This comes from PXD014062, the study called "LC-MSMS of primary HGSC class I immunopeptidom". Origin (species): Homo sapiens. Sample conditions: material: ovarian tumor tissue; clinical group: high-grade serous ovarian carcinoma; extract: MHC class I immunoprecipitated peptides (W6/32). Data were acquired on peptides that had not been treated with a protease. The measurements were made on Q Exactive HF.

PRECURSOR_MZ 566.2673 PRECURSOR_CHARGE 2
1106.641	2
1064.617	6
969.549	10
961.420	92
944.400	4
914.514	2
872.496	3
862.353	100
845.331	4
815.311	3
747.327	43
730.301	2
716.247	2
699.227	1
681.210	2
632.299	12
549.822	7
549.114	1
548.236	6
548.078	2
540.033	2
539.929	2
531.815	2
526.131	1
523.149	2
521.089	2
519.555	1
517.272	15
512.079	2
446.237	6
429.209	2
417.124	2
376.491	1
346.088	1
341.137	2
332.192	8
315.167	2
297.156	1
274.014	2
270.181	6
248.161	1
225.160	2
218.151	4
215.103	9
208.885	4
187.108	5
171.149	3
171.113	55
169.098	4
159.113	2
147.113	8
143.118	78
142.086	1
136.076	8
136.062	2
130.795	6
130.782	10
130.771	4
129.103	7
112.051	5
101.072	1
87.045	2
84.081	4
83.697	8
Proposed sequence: AVVDDDANNAK
Match confidence: very strong, 99%
Calculated monoisotopic mass: 1130.5204 Da
Bonds covered: 9 of 10
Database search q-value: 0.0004
Source protein: CD81 antigen (CD81, P60033)
Neutral mass: 1130.520 Da
Residues whose order the peaks leave open: A1-V2
Labelled peaks: 84.081 = immonium K-NH3 | 129.103 = y1-H2O+ | 143.118 = a2+ | 147.113 = y1+ | 171.113 = b2+ | 187.108 = internal-VD-CO | 215.103 = internal-VD | 218.151 = y2+ | 270.181 = b3+ | 315.167 = y3-NH3+ | 332.192 = y3+ | 346.088 = internal-DDD | 417.124 = internal-DDDA | 429.209 = y4-NH3+ | 446.237 = y4+ | 517.272 = y5+ | 632.299 = y6+ | 730.301 = y7-NH3+ | 747.327 = y7+ | 845.331 = y8-NH3+ | 862.353 = y8+ | 944.400 = y9-NH3+ | 961.420 = y9+